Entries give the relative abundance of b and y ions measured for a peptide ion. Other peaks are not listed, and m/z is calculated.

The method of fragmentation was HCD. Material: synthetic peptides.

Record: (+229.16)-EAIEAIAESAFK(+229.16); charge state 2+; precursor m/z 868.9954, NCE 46
359.213, 96.00 (b1)
376.276, 27.00 (y1)
430.250, 100.00 (b2)
523.344, 18.01 (y2)
543.334, 46.00 (b3)
594.381, 9.00 (y3)
654.374, 2.00 (y10^2)
672.377, 89.99 (b4)
681.413, 11.00 (y4)
743.414, 56.98 (b5)
810.456, 5.00 (y5)
856.498, 15.00 (b6)
881.493, 6.00 (y6)
927.535, 8.00 (b7)
994.577, 2.00 (y7)
1056.578, 3.00 (b8)
1065.614, 2.00 (y8)

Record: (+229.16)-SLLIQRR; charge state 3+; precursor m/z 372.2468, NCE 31
166.114, 2.00 (y2^2)
175.119, 54.98 (y1)
230.143, 4.00 (y3^2)
286.685, 5.00 (y4^2)
317.202, 26.00 (b1)
331.220, 3.00 (y2)
343.227, 5.00 (y5^2)
399.769, 8.00 (y6^2)
430.286, 100.00 (b2)
459.279, 11.00 (y3)
470.811, 14.00 (b6^2)
543.370, 81.98 (b3)
572.363, 6.00 (y4)
656.454, 12.00 (b4)
685.447, 2.00 (y5)
784.513, 5.00 (b5)

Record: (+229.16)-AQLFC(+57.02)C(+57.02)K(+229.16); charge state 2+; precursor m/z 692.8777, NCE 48
301.207, 91.02 (b1)
376.276, 34.01 (y1)
429.266, 100.00 (b2)
536.306, 16.00 (y2)
542.350, 28.00 (b3)
689.418, 8.00 (b4)
696.337, 11.00 (y3)
843.405, 7.00 (y4)
956.490, 3.00 (y5)

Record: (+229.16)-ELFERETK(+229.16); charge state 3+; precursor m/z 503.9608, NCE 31
239.165, 8.00 (y2^2)
359.213, 32.01 (b1)
376.276, 56.01 (y1)
381.737, 100.00 (y4^2)
446.258, 7.00 (y5^2)
452.758, 52.98 (b5^2)
472.297, 60.01 (b2)
477.323, 77.98 (y2)
517.279, 23.00 (b6^2)
519.793, 11.00 (y6^2)
567.803, 10.00 (b7^2)
576.335, 56.01 (y7^2)
606.366, 68.99 (y3)
619.365, 68.02 (b3)
748.408, 56.01 (b4)

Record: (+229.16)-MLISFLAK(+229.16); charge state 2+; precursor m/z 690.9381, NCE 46
361.211, 100.00 (b1)
376.276, 30.00 (y1)
447.313, 35.01 (y2)
474.295, 81.98 (b2)
560.397, 18.01 (y3)
587.379, 39.99 (b3)
674.411, 40.99 (b4)
707.465, 11.00 (y4)
794.497, 25.00 (y5)
821.479, 14.00 (b5)
907.581, 9.00 (y6)
934.563, 9.00 (b6)
1005.600, 2.00 (b7)
1020.665, 3.00 (y7)

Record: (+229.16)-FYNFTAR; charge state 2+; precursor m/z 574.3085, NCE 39
175.119, 100.00 (y1)
246.156, 12.00 (y2)
347.204, 7.00 (y3)
377.239, 38.99 (b1)
494.272, 9.00 (y4)
540.302, 30.00 (b2)
608.315, 11.00 (y5)
654.345, 79.98 (b3)
771.378, 26.00 (y6)
801.413, 36.01 (b4)
902.461, 22.00 (b5)

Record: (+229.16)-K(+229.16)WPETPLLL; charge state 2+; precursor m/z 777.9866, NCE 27
245.186, 5.00 (y2)
455.323, 14.00 (y4)
500.305, 9.00 (b4^2)
550.829, 23.00 (b5^2)
556.370, 3.00 (y5)
587.428, 6.00 (b1)
599.355, 2.00 (b6^2)
655.897, 68.99 (b7^2)
712.439, 100.00 (b8^2)
773.507, 7.00 (b2)
782.466, 4.00 (y7)
968.545, 2.00 (y8)
999.603, 3.00 (b4)
1100.651, 12.00 (b5)
1310.787, 2.00 (b7)

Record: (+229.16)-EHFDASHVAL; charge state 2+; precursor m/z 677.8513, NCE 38
132.102, 2.00 (y1)
203.139, 4.00 (y2)
359.213, 13.00 (b1)
415.206, 22.00 (b5^2)
439.266, 3.00 (y4)
458.722, 24.00 (b6^2)
496.272, 20.00 (b2)
527.251, 60.01 (b7^2)
576.785, 11.00 (b8^2)
597.336, 1.00 (y6)
612.304, 7.00 (b9^2)
643.340, 11.00 (b3)
758.367, 49.00 (b4)
829.404, 46.00 (b5)
916.436, 100.00 (b6)
1053.495, 3.00 (b7)

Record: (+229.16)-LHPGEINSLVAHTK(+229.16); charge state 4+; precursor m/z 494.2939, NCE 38
240.660, 10.00 (b2^2)
289.187, 4.00 (b3^2)
307.695, 18.99 (y3^2)
317.697, 16.00 (b4^2)
343.213, 8.00 (y4^2)
343.254, 56.98 (b1)
376.276, 87.99 (y1)
382.219, 34.01 (b5^2)
392.748, 5.00 (y5^2)
438.761, 12.00 (b6^2)
449.290, 3.00 (y6^2)
477.323, 72.02 (y2)
480.313, 100.00 (b2)
492.806, 5.00 (y7^2)
495.782, 29.00 (b7^2)
498.954, 6.00 (y12^3)
539.298, 32.01 (b8^2)
549.827, 9.00 (y8^2)
595.840, 4.00 (b9^2)
606.369, 10.00 (y9^2)
614.382, 37.01 (y3)
634.387, 4.00 (b4)
685.419, 33.01 (y4)
699.401, 6.00 (y11^2)
763.430, 6.00 (b5)
784.488, 7.00 (y5)
876.514, 3.00 (b6)

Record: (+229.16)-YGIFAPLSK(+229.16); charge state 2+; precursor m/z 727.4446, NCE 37
376.276, 18.99 (y1)
393.234, 24.00 (b1)
450.255, 40.99 (b2)
463.308, 26.00 (y2)
563.339, 47.00 (b3)
576.392, 5.00 (y3)
673.445, 100.00 (y4)
710.407, 52.98 (b4)
744.482, 33.01 (y5)
781.445, 49.00 (b5)
878.497, 2.00 (b6)
891.550, 27.00 (y6)
991.581, 6.00 (b7)
1004.634, 4.00 (y7)
1061.656, 16.00 (y8)
1078.613, 3.00 (b8)